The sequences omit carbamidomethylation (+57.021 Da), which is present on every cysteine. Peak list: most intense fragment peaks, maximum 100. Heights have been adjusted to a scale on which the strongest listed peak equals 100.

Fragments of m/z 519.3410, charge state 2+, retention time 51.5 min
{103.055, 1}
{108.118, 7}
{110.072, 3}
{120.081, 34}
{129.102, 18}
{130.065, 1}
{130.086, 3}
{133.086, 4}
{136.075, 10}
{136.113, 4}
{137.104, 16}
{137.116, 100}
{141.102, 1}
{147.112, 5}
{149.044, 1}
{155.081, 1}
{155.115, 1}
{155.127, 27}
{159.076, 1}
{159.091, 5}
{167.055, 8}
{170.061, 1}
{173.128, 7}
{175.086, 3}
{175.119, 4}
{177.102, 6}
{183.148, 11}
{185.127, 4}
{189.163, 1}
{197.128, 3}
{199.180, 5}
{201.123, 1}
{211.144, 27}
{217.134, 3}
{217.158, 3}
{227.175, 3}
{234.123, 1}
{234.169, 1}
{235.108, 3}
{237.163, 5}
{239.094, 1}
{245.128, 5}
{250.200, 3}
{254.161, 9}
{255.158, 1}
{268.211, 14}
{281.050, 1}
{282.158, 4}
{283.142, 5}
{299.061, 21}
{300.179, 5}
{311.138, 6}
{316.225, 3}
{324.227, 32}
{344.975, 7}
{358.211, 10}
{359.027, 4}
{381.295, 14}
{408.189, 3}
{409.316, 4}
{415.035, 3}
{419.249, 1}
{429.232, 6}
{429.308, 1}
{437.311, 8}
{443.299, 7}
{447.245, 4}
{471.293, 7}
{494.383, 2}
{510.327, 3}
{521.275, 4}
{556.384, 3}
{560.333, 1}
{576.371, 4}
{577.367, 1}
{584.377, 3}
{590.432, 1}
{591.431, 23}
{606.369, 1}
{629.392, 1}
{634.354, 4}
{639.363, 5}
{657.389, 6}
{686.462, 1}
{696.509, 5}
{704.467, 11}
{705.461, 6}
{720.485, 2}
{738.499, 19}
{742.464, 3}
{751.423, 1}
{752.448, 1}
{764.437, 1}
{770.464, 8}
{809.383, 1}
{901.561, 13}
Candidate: K(+8.01)YFPLLLK(+8.01) [very high]
Modifications: a heavy SILAC label on K1 and a heavy SILAC label on K8; Backbone bonds with an ion: 7 of 7; Protein: ATPase family AAA domain-containing protein 5 (ATAD5, Q96QE3); Protein's organism: Homo sapiens; Neutral mass: 1036.667 Da
Interpreted peaks: 155.127 y1 +K(+8.01); 268.211 y2 +L; 381.295 y3 +L; 494.383 y4 +L; 591.431 y5 +P; 738.499 y6 +F; 901.561 y7 +Y; 300.179 b2 +K(+8.01)Y; 447.245 b3 +F; 657.389 b5 +PL; 770.464 b6 +L; 137.116 y1-H2O; 250.200 y2-H2O; 419.249 a3; 629.392 a5; 324.227 int PLL; 358.211 int FPL; 408.189 int YFP; 437.311 int PLLL; 471.293 int FPLL; 521.275 int YFPL; 120.081 F immonium; 136.075 Y immonium

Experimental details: The material is from Homo sapiens. The sample: strain: HEK293T; material: nuclear extract pull-down; extract: mononucleosome pull-down, in-gel digest; bait: H2AK119ub1 mononucleosome and unmodified H2A mononucleosome mixed. Protein cleavage by trypsin. Mass spectrometer Q Exactive, fragmentation HCD.